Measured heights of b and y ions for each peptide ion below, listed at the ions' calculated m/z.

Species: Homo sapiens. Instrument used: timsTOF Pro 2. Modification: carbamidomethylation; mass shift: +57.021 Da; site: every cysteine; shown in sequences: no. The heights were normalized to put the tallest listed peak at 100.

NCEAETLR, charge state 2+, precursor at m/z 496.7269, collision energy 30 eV
275.081  17 b2
288.203  33 y2
389.251  69 y3
404.123  16 b3
518.293  56 y4
589.330  82 y5
718.373  100 y6
878.404  17 y7

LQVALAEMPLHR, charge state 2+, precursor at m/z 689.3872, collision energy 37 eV
242.150  88 b2
312.178  9 y2
341.218  56 b3
412.255  45 b4
522.315  100 y4
525.340  40 b5
596.377  17 b6
653.355  60 y5
725.419  21 b7
782.398  58 y6
853.435  88 y7
966.519  71 y8
1037.556  39 y9
1136.625  50 y10

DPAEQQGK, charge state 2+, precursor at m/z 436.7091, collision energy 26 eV
284.124  60 b3
332.193  86 y3
413.167  12 b4
460.251  81 y4
589.294  66 y5
660.331  100 y6
757.384  45 y7

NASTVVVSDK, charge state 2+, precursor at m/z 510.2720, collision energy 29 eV
262.140  27 y2
273.119  47 b3
349.172  22 y3
374.167  29 b4
448.240  80 y4
473.235  49 b5
547.309  70 y5
572.304  39 b6
646.377  62 y6
747.425  100 y7
834.457  64 y8
873.431  22 b9
905.494  52 y9

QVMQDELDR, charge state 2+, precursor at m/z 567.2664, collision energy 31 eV
228.134  100 b2
290.146  40 y2
359.175  22 b3
487.233  31 b4
532.273  65 y4
647.299  55 y5
775.358  21 y6
906.399  74 y7
1005.467  35 y8

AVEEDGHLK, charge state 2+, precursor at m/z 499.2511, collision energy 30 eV
397.256  93 y3
429.198  54 b4
454.277  54 y4
569.304  21 y5
698.347  100 y6
827.389  84 y7